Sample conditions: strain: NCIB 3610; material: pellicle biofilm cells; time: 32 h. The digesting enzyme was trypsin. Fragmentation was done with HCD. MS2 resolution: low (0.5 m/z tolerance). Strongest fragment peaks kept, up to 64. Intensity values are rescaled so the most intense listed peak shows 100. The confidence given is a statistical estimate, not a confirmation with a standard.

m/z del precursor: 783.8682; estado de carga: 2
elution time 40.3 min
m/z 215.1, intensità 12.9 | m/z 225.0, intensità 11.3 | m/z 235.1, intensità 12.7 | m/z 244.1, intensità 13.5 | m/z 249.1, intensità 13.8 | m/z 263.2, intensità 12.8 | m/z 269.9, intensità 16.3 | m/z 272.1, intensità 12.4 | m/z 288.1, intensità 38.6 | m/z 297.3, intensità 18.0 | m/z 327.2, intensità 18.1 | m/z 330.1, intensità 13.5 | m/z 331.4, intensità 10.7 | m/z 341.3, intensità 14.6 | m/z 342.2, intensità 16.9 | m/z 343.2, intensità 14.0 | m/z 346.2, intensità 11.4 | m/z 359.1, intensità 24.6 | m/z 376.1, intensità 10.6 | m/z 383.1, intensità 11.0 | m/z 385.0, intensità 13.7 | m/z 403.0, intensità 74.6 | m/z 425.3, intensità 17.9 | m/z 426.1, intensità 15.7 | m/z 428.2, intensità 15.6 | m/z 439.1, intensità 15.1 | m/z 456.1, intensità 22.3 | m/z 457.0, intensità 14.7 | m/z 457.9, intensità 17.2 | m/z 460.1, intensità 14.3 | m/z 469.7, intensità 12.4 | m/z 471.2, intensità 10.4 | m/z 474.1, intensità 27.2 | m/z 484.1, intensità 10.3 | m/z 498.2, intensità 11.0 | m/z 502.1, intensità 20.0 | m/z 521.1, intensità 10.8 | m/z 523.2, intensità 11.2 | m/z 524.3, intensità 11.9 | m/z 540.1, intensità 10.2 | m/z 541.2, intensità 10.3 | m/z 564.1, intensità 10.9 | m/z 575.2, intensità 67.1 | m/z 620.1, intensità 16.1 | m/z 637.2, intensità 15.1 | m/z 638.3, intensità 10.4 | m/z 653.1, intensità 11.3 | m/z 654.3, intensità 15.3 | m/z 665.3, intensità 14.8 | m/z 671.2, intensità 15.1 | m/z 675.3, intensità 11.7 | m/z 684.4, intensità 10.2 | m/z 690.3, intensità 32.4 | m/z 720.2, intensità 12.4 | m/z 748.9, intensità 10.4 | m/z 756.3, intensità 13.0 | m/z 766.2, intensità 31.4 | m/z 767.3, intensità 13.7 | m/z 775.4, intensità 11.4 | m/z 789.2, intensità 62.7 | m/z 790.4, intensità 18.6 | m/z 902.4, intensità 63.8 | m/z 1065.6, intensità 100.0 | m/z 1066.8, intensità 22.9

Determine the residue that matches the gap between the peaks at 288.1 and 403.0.
Taking the difference yields 114.9, in agreement with aspartate (D), residue mass 115.0.

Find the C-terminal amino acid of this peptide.
That is arginine (R).

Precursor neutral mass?
That works out to 1565.722 Da: (m/z − 1.00728) × 2.

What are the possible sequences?
DGDDVYIVDTGIER
Chance of being right: 0.99
Also possible: nothing close

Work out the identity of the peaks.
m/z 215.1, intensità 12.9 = none | m/z 225.0, intensità 11.3 = none | m/z 235.1, intensità 12.7 = none | m/z 244.1, intensità 13.5 = none | m/z 249.1, intensità 13.8 = none | m/z 263.2, intensità 12.8 = none | m/z 269.9, intensità 16.3 = b3-H2O | m/z 272.1, intensità 12.4 = none | m/z 288.1, intensità 38.6 = b3 | m/z 297.3, intensità 18.0 = none | m/z 327.2, intensità 18.1 = none | m/z 330.1, intensità 13.5 = none | m/z 331.4, intensità 10.7 = none | m/z 341.3, intensità 14.6 = none | m/z 342.2, intensità 16.9 = none | m/z 343.2, intensità 14.0 = none | m/z 346.2, intensità 11.4 = none | m/z 359.1, intensità 24.6 = none | m/z 376.1, intensità 10.6 = none | m/z 383.1, intensità 11.0 = none | m/z 385.0, intensità 13.7 = b4-H2O | m/z 403.0, intensità 74.6 = b4 | m/z 425.3, intensità 17.9 = none | m/z 426.1, intensità 15.7 = none | m/z 428.2, intensità 15.6 = none | m/z 439.1, intensità 15.1 = none | m/z 456.1, intensità 22.3 = none | m/z 457.0, intensità 14.7 = none | m/z 457.9, intensità 17.2 = none | m/z 460.1, intensità 14.3 = none | m/z 469.7, intensità 12.4 = none | m/z 471.2, intensità 10.4 = none | m/z 474.1, intensità 27.2 = y4 or a5 | m/z 484.1, intensità 10.3 = b5-H2O | m/z 498.2, intensità 11.0 = none | m/z 502.1, intensità 20.0 = b5 | m/z 521.1, intensità 10.8 = none | m/z 523.2, intensità 11.2 = none | m/z 524.3, intensità 11.9 = none | m/z 540.1, intensità 10.2 = none | m/z 541.2, intensità 10.3 = none | m/z 564.1, intensità 10.9 = none | m/z 575.2, intensità 67.1 = y5 | m/z 620.1, intensità 16.1 = none | m/z 637.2, intensità 15.1 = a6 | m/z 638.3, intensità 10.4 = none | m/z 653.1, intensità 11.3 = none | m/z 654.3, intensità 15.3 = none | m/z 665.3, intensità 14.8 = b6 | m/z 671.2, intensità 15.1 = none | m/z 675.3, intensità 11.7 = none | m/z 684.4, intensità 10.2 = none | m/z 690.3, intensità 32.4 = y6 | m/z 720.2, intensità 12.4 = none | m/z 748.9, intensità 10.4 = none | m/z 756.3, intensità 13.0 = none | m/z 766.2, intensità 31.4 = none | m/z 767.3, intensità 13.7 = none | m/z 775.4, intensità 11.4 = none | m/z 789.2, intensità 62.7 = y7 | m/z 790.4, intensità 18.6 = y7 iso1 | m/z 902.4, intensità 63.8 = y8 | m/z 1065.6, intensità 100.0 = y9 | m/z 1066.8, intensità 22.9 = y9 iso1

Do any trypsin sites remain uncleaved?
No.

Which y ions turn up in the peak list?
y5, y6, y7, y8 and y9.

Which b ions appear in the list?
b3, b4, b5 and b6.

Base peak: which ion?
Assignment for m/z 1065.6: y9, i.e. the last 9 residues (YIVDTGIER), charge 1+.